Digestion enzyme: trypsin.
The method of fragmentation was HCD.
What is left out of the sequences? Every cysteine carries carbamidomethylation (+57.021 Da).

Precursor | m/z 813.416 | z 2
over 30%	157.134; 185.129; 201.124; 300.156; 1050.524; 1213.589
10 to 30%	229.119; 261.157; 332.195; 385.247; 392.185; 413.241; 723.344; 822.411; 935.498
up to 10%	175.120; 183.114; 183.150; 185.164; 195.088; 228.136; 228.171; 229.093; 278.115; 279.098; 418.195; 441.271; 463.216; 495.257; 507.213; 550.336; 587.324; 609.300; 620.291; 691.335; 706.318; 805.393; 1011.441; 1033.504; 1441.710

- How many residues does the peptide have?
  14 residues long.

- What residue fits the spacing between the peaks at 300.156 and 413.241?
  The distance between the peaks is 113.085, which fits the residue mass of leucine or isoleucine (L/I), 113.084.

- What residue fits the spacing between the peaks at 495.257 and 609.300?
  The peaks are 114.043 apart, matching asparagine (N) with residue mass 114.043.

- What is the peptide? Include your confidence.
  ALDIYDIVNNYANK
Assignment confidence: 0.99
Close rivals: n/a

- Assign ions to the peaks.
  y2 +NK 261.16 | y3 +A 332.20 | y4 +Y 495.26 | y5 +N 609.30 | y6 +N 723.34 | y7 +V 822.41 | y8 +I 935.50 | y9 +D 1050.52 | y10 +Y 1213.59 | y12 +DI 1441.71 | b2 +AL 185.13 | b3 +D 300.16 | b4 +I 413.24 | b6 +YD 691.34 | y6-NH3 706.32 | y7-NH3 805.39 | y9-NH3 1033.50 | a2 157.13 | a4 385.25 | LD-CO internal 201.12 | NN internal 229.09 | LD internal 229.12 | NY internal 278.12 | YD internal 279.10 | DIY internal 392.19 | DIYD internal 507.21

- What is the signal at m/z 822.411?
  Ion y7 is the peak at m/z 822.411: the last 7 residues (VNNYANK), charge 1+.

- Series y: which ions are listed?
  y2, y3, y4, y5, y6, y7, y8, y9, y10 and y12.

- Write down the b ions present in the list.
  b2, b3, b4 and b6.